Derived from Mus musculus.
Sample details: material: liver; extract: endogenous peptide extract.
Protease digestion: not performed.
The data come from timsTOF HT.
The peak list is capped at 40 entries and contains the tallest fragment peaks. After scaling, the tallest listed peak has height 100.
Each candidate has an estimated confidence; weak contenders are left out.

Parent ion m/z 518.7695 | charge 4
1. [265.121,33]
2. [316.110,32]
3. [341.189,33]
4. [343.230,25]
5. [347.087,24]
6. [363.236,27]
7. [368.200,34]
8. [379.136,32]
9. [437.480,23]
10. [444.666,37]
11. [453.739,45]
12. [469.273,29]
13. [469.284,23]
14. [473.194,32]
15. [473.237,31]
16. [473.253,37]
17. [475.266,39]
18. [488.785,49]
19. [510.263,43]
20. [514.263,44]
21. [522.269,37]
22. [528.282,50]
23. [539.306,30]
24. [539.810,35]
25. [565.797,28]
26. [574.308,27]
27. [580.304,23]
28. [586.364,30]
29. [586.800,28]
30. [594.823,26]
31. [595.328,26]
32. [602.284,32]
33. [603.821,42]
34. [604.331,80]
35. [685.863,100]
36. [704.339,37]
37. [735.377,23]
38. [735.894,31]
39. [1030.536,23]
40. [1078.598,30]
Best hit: TRSQETYETLKHEKPPQ
Match confidence: 0.90
Chemical formula: C89H142N26O31
Theoretical neutral mass: 2071.0334 Da
Matched intensity: 33%
Taxon: Mus musculus
Stretches of unproven order: T1-Q4, T6-Y7, L10-K11, H12-E13, K14-Q17
Fragment assignments: 488.785 y8^2, 514.263 p-H2O^4, 603.821 y10^2, 473.253 b4, 539.810 y9^2 iso1, 368.200 y6^2, 602.284 b5, 735.894 y12^2, 539.306 y9^2, 469.273 y4, 595.328 y10-H2O^2 iso1, 594.823 y10-H2O^2, 580.304 y5-H2O, 735.377 y6